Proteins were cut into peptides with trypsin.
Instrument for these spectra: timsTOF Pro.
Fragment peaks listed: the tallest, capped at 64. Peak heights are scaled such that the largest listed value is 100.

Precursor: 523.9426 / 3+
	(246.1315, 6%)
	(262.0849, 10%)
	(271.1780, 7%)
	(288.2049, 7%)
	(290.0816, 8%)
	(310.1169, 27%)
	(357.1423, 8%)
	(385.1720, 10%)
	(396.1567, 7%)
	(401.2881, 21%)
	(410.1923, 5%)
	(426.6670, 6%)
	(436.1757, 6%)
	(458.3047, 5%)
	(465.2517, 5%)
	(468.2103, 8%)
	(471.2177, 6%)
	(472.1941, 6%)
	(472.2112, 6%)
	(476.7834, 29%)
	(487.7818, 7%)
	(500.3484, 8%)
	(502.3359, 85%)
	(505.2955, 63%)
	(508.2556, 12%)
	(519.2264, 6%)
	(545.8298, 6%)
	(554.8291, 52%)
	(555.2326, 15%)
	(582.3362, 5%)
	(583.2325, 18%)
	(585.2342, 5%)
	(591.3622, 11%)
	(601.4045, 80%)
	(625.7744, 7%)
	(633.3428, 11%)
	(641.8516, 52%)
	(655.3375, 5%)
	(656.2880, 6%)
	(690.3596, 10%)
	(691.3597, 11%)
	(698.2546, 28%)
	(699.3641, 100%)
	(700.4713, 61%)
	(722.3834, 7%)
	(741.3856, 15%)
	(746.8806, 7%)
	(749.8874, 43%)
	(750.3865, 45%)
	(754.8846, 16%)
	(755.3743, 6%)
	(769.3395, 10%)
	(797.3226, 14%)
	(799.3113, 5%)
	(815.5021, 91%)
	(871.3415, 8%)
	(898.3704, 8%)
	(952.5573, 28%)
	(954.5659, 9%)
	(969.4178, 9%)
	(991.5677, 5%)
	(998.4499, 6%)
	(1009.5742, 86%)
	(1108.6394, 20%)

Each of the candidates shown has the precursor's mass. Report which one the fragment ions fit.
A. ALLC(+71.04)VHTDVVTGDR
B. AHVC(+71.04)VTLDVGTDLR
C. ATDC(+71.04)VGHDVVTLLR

Answer: C
Matching the b and y ions to the spectrum gives 1 for A, 2 for B and 16 for C.

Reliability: firm, 99%
Ions assigned:
m/z 699.3641: y12^2
m/z 815.5021: y7
m/z 1009.5742: y9
m/z 502.3359: y4
m/z 601.4045: y5
m/z 505.2955: y9^2
m/z 700.4713: y6
m/z 641.8516: y11^2
m/z 554.8291: y10^2
m/z 750.3865: y13^2 isotope
m/z 749.8874: y13^2
m/z 476.7834: y8^2
m/z 952.5573: y8
m/z 310.1169: internal GHD
m/z 401.2881: y3
m/z 1108.6394: y10
m/z 741.3856: y13-17^2
m/z 633.3428: y11-17^2
m/z 690.3596: y12-18^2
m/z 262.0849: internal DC(+71.04)-28
m/z 969.4178: b9
m/z 290.0816: internal DC(+71.04)
m/z 271.1780: y2-17
m/z 288.2049: y2
m/z 545.8298: y10-18^2
m/z 426.6670: b8-18^2
m/z 991.5677: y9-18